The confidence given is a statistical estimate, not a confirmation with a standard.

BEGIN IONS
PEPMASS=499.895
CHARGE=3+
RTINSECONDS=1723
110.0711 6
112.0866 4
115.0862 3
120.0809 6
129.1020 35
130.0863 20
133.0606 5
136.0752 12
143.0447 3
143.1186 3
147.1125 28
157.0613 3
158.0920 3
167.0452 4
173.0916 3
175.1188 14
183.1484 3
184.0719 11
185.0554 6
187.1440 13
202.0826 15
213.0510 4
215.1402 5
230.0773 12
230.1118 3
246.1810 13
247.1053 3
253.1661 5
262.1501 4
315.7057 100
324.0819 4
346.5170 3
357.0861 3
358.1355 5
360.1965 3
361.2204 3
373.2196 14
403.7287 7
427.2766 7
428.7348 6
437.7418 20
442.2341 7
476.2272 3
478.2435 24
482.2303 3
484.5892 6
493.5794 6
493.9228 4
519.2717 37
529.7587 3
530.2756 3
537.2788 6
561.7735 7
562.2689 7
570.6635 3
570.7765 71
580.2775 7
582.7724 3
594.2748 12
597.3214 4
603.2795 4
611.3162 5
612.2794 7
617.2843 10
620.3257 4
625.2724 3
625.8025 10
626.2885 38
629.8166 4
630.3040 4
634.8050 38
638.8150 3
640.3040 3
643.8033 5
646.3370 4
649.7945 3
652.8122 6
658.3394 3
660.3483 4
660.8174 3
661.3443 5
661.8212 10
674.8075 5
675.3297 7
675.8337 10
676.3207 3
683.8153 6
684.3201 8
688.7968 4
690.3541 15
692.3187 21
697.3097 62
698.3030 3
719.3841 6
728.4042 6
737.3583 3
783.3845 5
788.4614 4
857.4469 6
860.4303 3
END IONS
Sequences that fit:
1. NDQCYEDIRVSR, 99%
Modifications: none | Chemical formula: C60H96N20O23S | Share of listed intensity explained: 46% | Backbone bonds with an ion: 10 of 11 | Measured neutral mass: 1496.663 Da | Order not shown by the fragments: I8-R9
Assignments: 315.7057 y5(2+) | 570.7765 y9(2+) | 634.8050 y10(2+) | 626.2885 y10-17(2+) | 519.2717 y8(2+) | 692.3187 y11(2+) | 437.7418 y7(2+) | 202.0826 a2 | 175.1188 y1 | 373.2196 y6(2+) | 230.0773 b2 | 136.0752 Y immonium | 625.8025 y10-18(2+) | 562.2689 y9-17(2+) | 561.7735 y9-18(2+) | 728.4042 y6-17 | 857.4469 y7-17 | 428.7348 y7-18(2+) | 358.1355 b3 | 213.0510 b2-17 | 262.1501 y2 | 112.0866 R-17 immonium | 158.0920 y1-17 | 361.2204 y3

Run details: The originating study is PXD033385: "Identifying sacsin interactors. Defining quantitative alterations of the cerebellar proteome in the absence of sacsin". Species in the dataset: Homo sapiens and Mus musculus. Experimental condition: strain: C57BL/6; material: cerebellum; genotype: wild type; extract: whole tissue lysate (8 M urea); method: Orbitrap Exploris 480. Protease: trypsin. Peptides were fragmented with HCD.